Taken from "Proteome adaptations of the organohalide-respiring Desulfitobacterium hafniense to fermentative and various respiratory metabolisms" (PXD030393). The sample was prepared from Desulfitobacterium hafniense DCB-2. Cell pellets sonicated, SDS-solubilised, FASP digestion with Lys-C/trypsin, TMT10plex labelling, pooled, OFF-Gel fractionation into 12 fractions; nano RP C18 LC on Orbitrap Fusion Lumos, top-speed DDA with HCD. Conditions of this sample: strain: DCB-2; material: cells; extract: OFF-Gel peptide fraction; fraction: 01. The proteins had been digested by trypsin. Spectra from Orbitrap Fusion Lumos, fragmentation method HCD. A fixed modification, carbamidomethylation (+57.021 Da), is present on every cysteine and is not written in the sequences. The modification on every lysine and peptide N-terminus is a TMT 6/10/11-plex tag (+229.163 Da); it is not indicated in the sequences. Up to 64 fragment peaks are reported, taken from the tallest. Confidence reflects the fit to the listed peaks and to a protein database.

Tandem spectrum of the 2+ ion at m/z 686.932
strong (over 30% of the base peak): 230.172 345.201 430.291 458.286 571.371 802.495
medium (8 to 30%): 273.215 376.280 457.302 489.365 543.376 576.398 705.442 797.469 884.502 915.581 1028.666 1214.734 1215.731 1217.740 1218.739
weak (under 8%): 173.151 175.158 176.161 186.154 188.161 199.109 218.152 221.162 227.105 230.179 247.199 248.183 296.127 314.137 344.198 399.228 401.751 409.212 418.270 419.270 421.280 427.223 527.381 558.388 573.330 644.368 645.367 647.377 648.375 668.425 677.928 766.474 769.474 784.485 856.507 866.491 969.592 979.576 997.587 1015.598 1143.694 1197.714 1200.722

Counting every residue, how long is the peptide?
Peptide length = 8 residues.

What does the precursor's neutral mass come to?
By the relation M = (m/z − 1.00728) × 2, M is 1371.849 Da.

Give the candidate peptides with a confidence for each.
{"DILPESLK": "very high, 99%"}

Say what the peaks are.
802.495 y5, 345.201 b1, 458.286 b2, 571.371 b3, 230.172 cleaved tag, 430.291 a2, 376.280 y1, 576.398 y3, 915.581 y6, 543.376 a3, 489.365 y2, 797.469 b5, 705.442 y4, 1028.666 y7, 884.502 b6, 314.137 PES internal, 227.105 PE internal, 784.485 y5-H2O, 769.474 a5, 997.587 b7, 866.491 b6-H2O, 427.223 LPES internal, 296.127 PES-H2O internal, 677.928 precursor-H2O++, 668.425 b4, 199.109 PE-CO internal, 856.507 a6, 401.751 y5++, 979.576 b7-H2O, 969.592 a7, 558.388 y3-H2O

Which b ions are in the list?
b1, b2, b3, b4, b5, b6 and b7.

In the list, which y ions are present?
y1, y2, y3, y4, y5, y6 and y7.